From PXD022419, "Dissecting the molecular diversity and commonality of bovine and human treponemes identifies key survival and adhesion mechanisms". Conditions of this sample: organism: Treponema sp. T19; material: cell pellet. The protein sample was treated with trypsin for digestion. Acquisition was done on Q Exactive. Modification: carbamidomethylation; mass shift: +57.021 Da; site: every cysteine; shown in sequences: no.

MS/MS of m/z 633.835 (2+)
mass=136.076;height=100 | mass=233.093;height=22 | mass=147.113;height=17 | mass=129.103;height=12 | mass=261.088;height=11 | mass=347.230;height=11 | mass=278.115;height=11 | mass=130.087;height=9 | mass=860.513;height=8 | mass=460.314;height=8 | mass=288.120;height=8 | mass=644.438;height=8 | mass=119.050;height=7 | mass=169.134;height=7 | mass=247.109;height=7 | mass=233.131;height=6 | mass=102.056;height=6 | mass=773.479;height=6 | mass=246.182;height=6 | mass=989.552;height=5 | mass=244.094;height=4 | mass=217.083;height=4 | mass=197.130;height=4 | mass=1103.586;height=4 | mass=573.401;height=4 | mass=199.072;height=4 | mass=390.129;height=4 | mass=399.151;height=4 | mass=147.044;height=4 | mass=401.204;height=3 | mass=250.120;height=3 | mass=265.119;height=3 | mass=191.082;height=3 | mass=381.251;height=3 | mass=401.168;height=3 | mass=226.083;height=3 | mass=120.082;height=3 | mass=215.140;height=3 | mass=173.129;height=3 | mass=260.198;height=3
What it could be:
  YNESEALLTVK: confident
Modifications: none | Elemental formula: C56H91N13O20 | Calculated monoisotopic mass: 1265.6503 Da | Intensity explained: 76% | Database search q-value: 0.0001 | Source protein: Oligopeptide/dipeptide ABC transporter, ATP-binding protein domain (HMPREF9195_01270, A0AA87NUN2) | Position in protein: 5-15 | Residues the ladder does not order: Y1-N2
Labelled peaks: immonium E = 102.056; y1-H2O = 129.103; y1-NH3 = 130.087; immonium Y = 136.076; y1 = 147.113; internal-LT-H2O = 197.130; internal-ES-H2O = 199.072; internal-LT = 215.140; internal-ES = 217.083; internal-NE-H2O = 226.083; internal-NE = 244.094; y2 = 246.182; a2 = 250.120; b2-NH3 = 261.088; b2 = 278.115; internal-SEA = 288.120; y3 = 347.230; b3-NH3 = 390.129; internal-SEAL = 401.204; y4 = 460.314; y5 = 573.401; y6 = 644.438; y7 = 773.479; y8 = 860.513; y9 = 989.552